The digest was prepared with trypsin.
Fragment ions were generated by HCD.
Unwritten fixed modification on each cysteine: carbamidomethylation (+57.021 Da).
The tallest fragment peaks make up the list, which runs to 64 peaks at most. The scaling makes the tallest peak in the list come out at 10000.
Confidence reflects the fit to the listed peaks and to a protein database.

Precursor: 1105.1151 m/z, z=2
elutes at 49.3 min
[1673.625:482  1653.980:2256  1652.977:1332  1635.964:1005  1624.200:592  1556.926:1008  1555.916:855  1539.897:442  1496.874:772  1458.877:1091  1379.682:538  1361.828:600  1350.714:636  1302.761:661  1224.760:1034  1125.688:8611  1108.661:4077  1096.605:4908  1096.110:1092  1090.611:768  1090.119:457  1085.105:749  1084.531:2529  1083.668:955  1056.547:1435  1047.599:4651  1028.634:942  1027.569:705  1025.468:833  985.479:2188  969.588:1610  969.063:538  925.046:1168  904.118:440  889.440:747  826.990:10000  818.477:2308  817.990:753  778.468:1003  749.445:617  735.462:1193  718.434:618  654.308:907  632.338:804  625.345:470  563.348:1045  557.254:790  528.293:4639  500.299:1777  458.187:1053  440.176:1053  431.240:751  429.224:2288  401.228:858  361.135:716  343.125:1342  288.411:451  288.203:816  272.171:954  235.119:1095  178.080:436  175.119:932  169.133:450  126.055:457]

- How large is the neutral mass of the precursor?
  Take the m/z, subtract 1.00728, multiply what remains by 2, and you get 2208.216 Da.

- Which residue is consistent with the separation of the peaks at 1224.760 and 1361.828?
  Gap: 137.068 | Match: histidine (H) | Residue mass: 137.059

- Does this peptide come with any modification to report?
  Nope.

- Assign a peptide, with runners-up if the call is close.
  DASSPVPPPHVPPPVPPLRPR
Confidence: secure

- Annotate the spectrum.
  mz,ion
175.119,y1+
272.171,y2+
735.462,y6+
1028.634,y9+
1125.688,y10+
563.348,y10++
1224.760,y11+
1361.828,y12+
1458.877,y13+
1555.916,y14+
778.468,y14++
1652.977,y15+
826.990,y15++
925.046,y17++
1047.599,y20++
361.135,b4+
458.187,b5+
557.254,b6+
654.308,b7+
985.479,b10+
1084.531,b11+
718.434,y6-NH3+
1108.661,y10-NH3+
1635.964,y15-NH3+
818.477,y15-NH3++
343.125,b4-H2O+
440.176,b5-H2O+
1056.547,a11+
1096.110,p-H2O++
1096.605,p-NH3++
235.119,internal PH
429.224,internal PPPH
431.240,internal PPHV
528.293,internal PPPHV
625.345,internal PVPPPH
1556.926,y14+ M+1
1653.980,y15+ M+1

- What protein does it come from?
  Sorbin and SH3 domain-containing protein 2 (SORBS2, O94875), residues 163 to 183.

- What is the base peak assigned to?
  The ion y15++ gives the peak at m/z 826.990; it corresponds to the last 15 residues (PPPHVPPPVPPLRPR), charge 2+.